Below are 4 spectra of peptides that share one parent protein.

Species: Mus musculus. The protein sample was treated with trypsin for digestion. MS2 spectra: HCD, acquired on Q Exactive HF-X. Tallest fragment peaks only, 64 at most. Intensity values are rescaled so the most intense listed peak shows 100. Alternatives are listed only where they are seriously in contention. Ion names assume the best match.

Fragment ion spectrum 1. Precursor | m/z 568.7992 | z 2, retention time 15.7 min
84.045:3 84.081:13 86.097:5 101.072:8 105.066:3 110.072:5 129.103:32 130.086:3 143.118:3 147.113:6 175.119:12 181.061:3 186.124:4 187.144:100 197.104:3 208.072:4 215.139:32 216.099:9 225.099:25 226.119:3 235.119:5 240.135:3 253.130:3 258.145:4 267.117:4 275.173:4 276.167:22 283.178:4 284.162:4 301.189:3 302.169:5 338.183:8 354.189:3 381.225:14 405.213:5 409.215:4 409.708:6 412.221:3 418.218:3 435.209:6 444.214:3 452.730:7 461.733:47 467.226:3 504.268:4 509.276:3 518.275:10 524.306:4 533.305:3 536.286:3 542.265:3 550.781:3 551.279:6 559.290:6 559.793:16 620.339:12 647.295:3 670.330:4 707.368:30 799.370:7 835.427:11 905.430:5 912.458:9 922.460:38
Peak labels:
E-H2O immonium	84.045
K-NH3 immonium	84.081
L/I immonium	86.097
Q immonium	101.072
y1	175.119
a2	187.144
b2	215.139
internal SQ	216.099
internal KE-H2O	240.135
internal KE	258.145
y2	276.167
b3-H2O	284.162
b3	302.169
y6++	354.189
y3	405.213
y7-H2O++	409.215
y7-NH3++	409.708
b4-H2O	412.221
y7++	418.218
y8-H2O++	452.730
y8++	461.733
y9-H2O++	509.276
y9++	518.275
y4	533.305
precursor-H2O++	559.793
y5	620.339
y6	707.368
y7	835.427
y8-NH3	905.430
y8	922.460
Rank 1: TLSQSSKETR
Est. probability: 0.99
Could also be: -

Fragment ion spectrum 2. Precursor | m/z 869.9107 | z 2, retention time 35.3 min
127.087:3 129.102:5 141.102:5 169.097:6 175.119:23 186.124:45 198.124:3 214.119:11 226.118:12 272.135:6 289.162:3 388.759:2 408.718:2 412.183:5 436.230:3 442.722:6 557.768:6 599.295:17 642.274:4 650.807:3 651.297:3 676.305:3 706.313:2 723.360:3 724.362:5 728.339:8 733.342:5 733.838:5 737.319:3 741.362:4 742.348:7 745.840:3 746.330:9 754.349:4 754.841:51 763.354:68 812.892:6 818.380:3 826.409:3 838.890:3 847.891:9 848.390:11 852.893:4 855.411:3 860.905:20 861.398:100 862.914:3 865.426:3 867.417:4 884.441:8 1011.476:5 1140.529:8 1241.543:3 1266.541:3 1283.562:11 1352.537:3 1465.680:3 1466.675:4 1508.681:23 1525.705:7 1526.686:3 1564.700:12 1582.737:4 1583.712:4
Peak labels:
y1	175.119
a2	186.124
internal PQ-CO	198.124
b2	214.119
internal PQ	226.118
y2-NH3	272.135
y2	289.162
internal PQGE	412.183
y3	436.230
y8++	557.768
y4	599.295
internal PQGETE	642.274
y10++	650.807
y11-NH3++	706.313
y5	728.339
y12-H2O++	754.349
y12-NH3++	754.841
y12++	763.354
y13++	812.892
precursor-H2O++	860.905
precursor-NH3++	861.398
y6-NH3	867.417
y6	884.441
b9	1011.476
b10	1140.529
y10-NH3	1283.562
y12-NH3	1508.681
y12	1525.705
b13	1564.700
Rank 1: NVPQGETEREYFNR
Est. probability: 0.99
Could also be: -

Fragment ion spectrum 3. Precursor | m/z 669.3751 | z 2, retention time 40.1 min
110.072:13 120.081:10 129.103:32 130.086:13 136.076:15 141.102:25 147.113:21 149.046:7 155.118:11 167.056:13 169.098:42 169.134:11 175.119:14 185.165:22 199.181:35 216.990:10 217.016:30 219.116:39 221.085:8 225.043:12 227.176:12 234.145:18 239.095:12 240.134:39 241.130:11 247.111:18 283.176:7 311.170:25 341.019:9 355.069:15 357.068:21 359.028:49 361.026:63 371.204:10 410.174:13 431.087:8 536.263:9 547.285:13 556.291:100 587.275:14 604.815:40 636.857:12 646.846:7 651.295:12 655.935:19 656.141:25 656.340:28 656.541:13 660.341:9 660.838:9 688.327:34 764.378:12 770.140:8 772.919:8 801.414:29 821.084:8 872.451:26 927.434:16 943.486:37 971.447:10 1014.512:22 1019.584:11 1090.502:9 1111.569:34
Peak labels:
H immonium	110.072
y1-H2O	129.103
y1-NH3	130.086
y1	147.113
a2	199.181
b2	227.176
y2	234.145
internal PAA	240.134
internal PAAA	311.170
y3	371.204
y11-H2O++	547.285
y11++	556.291
y5	587.275
y6	688.327
y7	801.414
y8	872.451
y9	943.486
y10	1014.512
y11	1111.569
Rank 1: LLPAAALTSEHSK
Est. probability: 0.99
Could also be: -

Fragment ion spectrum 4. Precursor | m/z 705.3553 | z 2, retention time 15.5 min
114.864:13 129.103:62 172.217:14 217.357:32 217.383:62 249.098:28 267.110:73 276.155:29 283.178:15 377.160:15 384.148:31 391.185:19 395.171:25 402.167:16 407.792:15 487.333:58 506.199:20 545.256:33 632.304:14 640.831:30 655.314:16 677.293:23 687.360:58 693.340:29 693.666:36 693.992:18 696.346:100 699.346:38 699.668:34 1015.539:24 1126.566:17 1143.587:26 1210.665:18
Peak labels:
y1-H2O	129.103
b2-H2O	249.098
b2	267.110
y2	276.155
b3-H2O	377.160
y3	391.185
b3	395.171
b4-H2O	506.199
b11++	632.304
y11++	640.831
y6	687.360
precursor-H2O++	696.346
y9	1015.539
y10-NH3	1126.566
y10	1143.587
Rank 1: EHQEAKPAKDEK
Est. probability: 0.99
Could also be: -

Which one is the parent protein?
E3 ubiquitin-protein ligase RBBP6 (Rbbp6, P97868).